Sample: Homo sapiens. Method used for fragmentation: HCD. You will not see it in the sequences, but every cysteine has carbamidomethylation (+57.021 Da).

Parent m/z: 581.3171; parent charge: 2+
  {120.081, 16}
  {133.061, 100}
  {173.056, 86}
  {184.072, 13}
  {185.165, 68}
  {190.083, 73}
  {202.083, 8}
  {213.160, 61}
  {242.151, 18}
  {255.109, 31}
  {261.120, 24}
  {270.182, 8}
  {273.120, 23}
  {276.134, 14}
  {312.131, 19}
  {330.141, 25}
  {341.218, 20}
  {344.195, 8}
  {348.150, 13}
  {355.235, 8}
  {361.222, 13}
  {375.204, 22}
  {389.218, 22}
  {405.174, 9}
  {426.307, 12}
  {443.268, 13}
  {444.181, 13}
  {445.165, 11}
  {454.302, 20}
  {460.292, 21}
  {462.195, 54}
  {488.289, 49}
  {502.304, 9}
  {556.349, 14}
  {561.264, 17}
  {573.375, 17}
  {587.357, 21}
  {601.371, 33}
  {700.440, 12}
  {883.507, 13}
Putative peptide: LVLGAFVGGSAGN
Conf.: very strong
Runners-up: none
Theoretical neutral mass: 1160.6190 Da; Error: +0.6 ppm; Share of listed intensity explained: 80%; Bond coverage: 9 of 12; Residues the ladder does not order: L1-V2, L3-A5
Assignments: immonium F 120.08 | y1 133.06 | y2-NH3 173.06 | internal GGS-H2O 184.07 | a2 185.17 | y2 190.08 | internal GGS 202.08 | b2 213.16 | internal LGA 242.15 | y3 261.12 | internal VLG 270.18 | internal GGSA 273.12 | internal GAF 276.13 | y4-H2O 330.14 | internal VLGA 341.22 | y4 348.15 | internal GAFV 375.20 | internal LGAF 389.22 | y5 405.17 | a5 426.31 | y6-H2O 444.18 | y6-NH3 445.17 | b5 454.30 | y6 462.20 | y7 561.26 | a6 573.38 | b6 601.37 | b7 700.44 | b10-H2O 883.51